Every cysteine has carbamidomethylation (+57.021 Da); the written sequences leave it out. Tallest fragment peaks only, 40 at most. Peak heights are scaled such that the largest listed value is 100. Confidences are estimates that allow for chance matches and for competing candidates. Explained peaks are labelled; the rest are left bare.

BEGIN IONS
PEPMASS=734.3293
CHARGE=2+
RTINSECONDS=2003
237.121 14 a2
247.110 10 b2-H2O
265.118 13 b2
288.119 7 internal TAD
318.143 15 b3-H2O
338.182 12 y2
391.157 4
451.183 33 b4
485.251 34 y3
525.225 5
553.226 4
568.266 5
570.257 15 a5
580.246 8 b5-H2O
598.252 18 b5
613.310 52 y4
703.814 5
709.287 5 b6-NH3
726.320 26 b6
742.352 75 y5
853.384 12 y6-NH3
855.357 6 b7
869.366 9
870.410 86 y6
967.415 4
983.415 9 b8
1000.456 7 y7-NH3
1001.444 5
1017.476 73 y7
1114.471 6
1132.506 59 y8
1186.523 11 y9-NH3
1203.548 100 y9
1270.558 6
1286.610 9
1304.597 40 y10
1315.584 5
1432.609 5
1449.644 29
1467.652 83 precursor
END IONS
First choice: YTADFQEQFYR - 0.99
PTMs: none | Elemental formula: C68H90N16O21 | Theoretical neutral mass: 1466.6466 Da | Mass error: -1.8 ppm | Bonds covered: 9 of 10 | Protein: Kdo domain containing protein (SAMN05444388_105263, A0A1M5P7I4) | Organism: Flavobacterium johnsoniae

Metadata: Organism(s): Flavobacterium johnsoniae. enzyme=trypsin. Recorded on timsTOF Pro.